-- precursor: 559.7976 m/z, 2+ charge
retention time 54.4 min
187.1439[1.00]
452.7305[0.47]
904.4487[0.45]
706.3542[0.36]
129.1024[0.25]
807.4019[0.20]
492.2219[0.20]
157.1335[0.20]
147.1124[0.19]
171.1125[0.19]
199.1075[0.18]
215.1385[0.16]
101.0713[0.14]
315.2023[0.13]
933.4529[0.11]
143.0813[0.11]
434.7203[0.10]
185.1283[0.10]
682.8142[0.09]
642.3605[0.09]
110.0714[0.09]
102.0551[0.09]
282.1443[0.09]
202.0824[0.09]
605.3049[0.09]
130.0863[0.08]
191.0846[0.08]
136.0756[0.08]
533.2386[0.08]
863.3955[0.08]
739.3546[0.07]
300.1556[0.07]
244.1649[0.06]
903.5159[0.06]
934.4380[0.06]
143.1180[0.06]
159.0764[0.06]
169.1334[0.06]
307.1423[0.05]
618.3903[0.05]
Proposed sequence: TIPTTIANC[Carbamidomethyl]K
Certainty: almost certain, 99%
Mods: carbamidomethylation on C9
Elemental formula: C47H83N13O16S
Monoisotopic mass: 1117.5801 Da
Precursor error: +0.4 ppm
Source protein: PH domain leucine-rich repeat-containing protein phosphatase 2 (PHLPP2, Q6ZVD8)
Observed mass: 1117.581 Da
Order not shown by the fragments: T1-I2, A7-N8
Ion assignments:
- 147.1124: y1
- 307.1423: y2
- 492.2219: y4
- 605.3049: y5
- 706.3542: y6
- 807.4019: y7
- 904.4487: y8
- 452.7305: y8²⁺
- 215.1385: b2
- 129.1024: y1-H2O
- 130.0863: y1-NH3
- 187.1439: a2
- 157.1335: internal IA-CO
- 171.1125: internal PT-CO
- 185.1283: internal IA
- 199.1075: internal PT
- 282.1443: internal PTT-H2O
- 300.1556: internal PTT

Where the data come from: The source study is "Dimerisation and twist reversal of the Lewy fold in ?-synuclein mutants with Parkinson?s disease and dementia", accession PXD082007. Sample source (organism): Homo sapiens. Conditions of this sample: material: brain; extract: sarkosyl-insoluble fraction; method: label-free LC-MS/MS, Q Exactive Plus. Proteolysis was carried out with trypsin. Fragmentation: HCD.